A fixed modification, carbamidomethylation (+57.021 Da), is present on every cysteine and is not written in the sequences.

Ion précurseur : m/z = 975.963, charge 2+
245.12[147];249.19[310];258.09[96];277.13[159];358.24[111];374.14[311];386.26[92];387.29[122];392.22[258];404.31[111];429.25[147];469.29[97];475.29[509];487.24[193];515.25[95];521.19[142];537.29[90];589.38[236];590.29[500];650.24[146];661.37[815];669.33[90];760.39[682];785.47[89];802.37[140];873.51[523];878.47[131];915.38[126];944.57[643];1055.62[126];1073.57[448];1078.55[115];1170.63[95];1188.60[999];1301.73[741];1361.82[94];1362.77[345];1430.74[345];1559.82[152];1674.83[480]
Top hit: YLDEELDEALVADAQEK (prob. 0.99)
Modified residues: none
Backbone bonds with an ion: 13 of 16
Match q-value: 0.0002
Precursor neutral mass: 1949.911 Da
Order not shown by the fragments: Y1-L2, Q15-K17
Peak annotations:
245.12[147] unknown;249.19[310] a2;258.09[96] y2-H2O;277.13[159] b2;358.24[111] unknown;374.14[311] b3-H2O;386.26[92] y3-H2O;387.29[122] y3-NH3;392.22[258] b3;404.31[111] y3;429.25[147] unknown;469.29[97] unknown;475.29[509] y4;487.24[193] unknown;515.25[95] unknown;521.19[142] b4;537.29[90] y10 2+;589.38[236] unknown;590.29[500] y5;650.24[146] b5;661.37[815] y6;669.33[90] unknown;760.39[682] y7;785.47[89] unknown;802.37[140] unknown;873.51[523] y8;878.47[131] b7;915.38[126] unknown;944.57[643] y9;1055.62[126] y10-H2O;1073.57[448] y10;1078.55[115] b9;1170.63[95] y11-H2O;1188.60[999] y11;1301.73[741] y12;1361.82[94] b12;1362.77[345] unknown;1430.74[345] y13;1559.82[152] y14;1674.83[480] y15

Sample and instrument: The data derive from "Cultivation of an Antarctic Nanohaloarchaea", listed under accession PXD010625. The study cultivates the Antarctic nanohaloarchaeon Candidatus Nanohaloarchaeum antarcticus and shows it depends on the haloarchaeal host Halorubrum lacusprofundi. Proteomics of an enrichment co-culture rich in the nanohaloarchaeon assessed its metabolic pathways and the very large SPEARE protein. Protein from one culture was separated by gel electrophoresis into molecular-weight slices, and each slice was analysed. Experimental condition: run type: fraction series; organism: Candidatus Nanohaloarchaeum antarcticus with Halorubrum lacusprofundi (enrichment co-culture); material: cells (whole cell protein extract); extract: SDS-PAGE gel slice, in-gel trypsin digest; fraction: gel slice 95-175 kDa. The peptides come from proteins digested with trypsin. MS/MS acquired on Orbitrap Fusion Lumos. Fragment tolerance: 0.5 m/z.